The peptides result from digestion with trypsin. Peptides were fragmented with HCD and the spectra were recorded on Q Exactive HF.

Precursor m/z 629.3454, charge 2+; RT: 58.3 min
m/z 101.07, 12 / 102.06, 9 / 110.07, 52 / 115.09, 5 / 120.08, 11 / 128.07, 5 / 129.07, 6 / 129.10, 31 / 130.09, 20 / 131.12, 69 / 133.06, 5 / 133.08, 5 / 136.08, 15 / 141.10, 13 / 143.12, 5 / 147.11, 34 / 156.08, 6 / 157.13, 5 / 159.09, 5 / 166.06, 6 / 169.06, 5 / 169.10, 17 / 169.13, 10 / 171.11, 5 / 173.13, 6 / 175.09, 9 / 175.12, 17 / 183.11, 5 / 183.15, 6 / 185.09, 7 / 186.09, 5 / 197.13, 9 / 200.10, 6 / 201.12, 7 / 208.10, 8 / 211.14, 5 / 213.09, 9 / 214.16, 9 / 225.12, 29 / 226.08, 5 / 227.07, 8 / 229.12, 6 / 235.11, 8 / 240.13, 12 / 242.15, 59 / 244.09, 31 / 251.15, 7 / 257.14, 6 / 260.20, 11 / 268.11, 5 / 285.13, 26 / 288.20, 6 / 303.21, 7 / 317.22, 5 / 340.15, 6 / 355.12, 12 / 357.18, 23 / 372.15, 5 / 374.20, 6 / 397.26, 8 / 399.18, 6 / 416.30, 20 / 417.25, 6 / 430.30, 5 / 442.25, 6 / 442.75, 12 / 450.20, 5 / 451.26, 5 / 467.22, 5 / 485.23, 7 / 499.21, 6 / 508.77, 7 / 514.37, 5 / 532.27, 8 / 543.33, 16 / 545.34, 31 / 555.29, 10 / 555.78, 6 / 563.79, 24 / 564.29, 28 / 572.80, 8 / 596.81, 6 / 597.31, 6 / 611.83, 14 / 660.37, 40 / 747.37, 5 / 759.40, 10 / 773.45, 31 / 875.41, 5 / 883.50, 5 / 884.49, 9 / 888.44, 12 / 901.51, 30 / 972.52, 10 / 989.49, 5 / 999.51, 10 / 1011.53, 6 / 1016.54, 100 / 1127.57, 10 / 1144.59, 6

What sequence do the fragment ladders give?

The precursor is at m/z 629.3454, its charge is 2+, and its neutral mass is 1256.676 Da.

y series, C-terminal residue first, counted from water plus a proton (19.018):
y1 147.11: +128.09 = K
y2 303.21: +156.10 = R
y3 416.30: +113.09 = L/I
y4 545.34: +129.04 = E
y5 660.37: +115.03 = D
y6 773.45: +113.08 = L/I
y7 901.51: +128.06 = Q
y8 1016.54: +115.03 = D
y9 1144.59: +128.05 = Q
Remainder from the last y ion to MH+: 113.09 = L/I

b series | from N-terminus | start H+ (1.007):
b2 242.15: +241.14 = a gap, perhaps L/I + Q
b3 357.18: +115.03 = D

The peptide that matches is LQDQLDELRK, with a calculated mass of 1256.672 Da. Telling L from I takes more than these masses.

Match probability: 99%
Peak assignments:
* 101.07 = immonium Q
* 102.06 = immonium E
* 129.10 = y1-H2O
* 130.09 = y1-NH3
* 147.11 = y1
* 201.12 = internal-LD-CO
* 214.16 = a2
* 225.12 = b2-NH3
* 229.12 = internal-LD
* 242.15 = b2
* 244.09 = internal-QD
* 303.21 = y2
* 340.15 = b3-NH3
* 357.18 = b3
* 372.15 = internal-QDQ
* 416.30 = y3
* 442.25 = y7-H2O++
* 442.75 = y7-NH3++
* 451.26 = y7++
* 508.77 = y8++
* 545.34 = y4
* 563.79 = y9-H2O++
* 564.29 = y9-NH3++
* 572.80 = y9++
* 660.37 = y5
* 773.45 = y6
* 883.50 = y7-H2O
* 884.49 = y7-NH3
* 901.51 = y7
* 999.51 = y8-NH3
* 1016.54 = y8
* 1127.57 = y9-NH3
* 1144.59 = y9